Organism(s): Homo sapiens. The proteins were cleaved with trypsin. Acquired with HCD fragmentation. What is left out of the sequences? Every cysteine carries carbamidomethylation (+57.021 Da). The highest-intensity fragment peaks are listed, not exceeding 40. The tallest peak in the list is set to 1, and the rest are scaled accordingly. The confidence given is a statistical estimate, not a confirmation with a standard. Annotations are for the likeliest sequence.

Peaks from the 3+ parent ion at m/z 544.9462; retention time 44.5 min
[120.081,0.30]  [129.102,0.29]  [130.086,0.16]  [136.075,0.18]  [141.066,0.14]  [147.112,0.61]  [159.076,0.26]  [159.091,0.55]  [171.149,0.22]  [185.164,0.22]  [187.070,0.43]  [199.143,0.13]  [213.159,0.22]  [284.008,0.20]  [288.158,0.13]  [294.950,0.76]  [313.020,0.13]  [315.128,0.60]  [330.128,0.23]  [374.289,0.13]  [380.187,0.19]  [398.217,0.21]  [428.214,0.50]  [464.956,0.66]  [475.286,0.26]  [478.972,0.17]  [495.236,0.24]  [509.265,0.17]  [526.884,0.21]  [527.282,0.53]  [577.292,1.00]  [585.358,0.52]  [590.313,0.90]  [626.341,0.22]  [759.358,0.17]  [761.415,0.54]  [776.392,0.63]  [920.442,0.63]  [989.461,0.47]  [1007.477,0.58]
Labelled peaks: y(1)-H2O at 129.102 | y(1)-NH3 at 130.086 | y(1) at 147.112 | a(2) at 159.076 | imm W at 159.091 | internal VV-CO at 171.149 | internal LV-CO at 185.164 | b(2) at 187.070 | internal VV at 199.143 | internal LV at 213.159 | b(3) at 315.128 | y(6)-NH3++ at 380.187 | b(4) at 428.214 | y(4) at 475.286 | y(9)-H2O++ at 495.236 | b(5)-H2O at 509.265 | b(5) at 527.282 | y(5) at 590.313 | b(6) at 626.341 | y(6)-NH3 at 759.358 | y(6) at 776.392 | y(8) at 920.442 | y(9)-H2O at 989.461 | y(9) at 1007.477
Rank 1: GEQLVVSGSWDQTVK 99%
Molecular formula: C71H113N19O25 | Calculated monoisotopic mass: 1631.8155 Da | Precursor error: +0.8 ppm | Explained intensity: 62% | Cleavages seen: 10 of 14 | From protein: Peroxisomal targeting signal 2 receptor (PEX7, O00628) | Position in protein: 124-138 | Species: Homo sapiens | Precursor neutral mass: 1631.817 Da | Order taken from the database: G1-E2, G8-S9, Q12-V14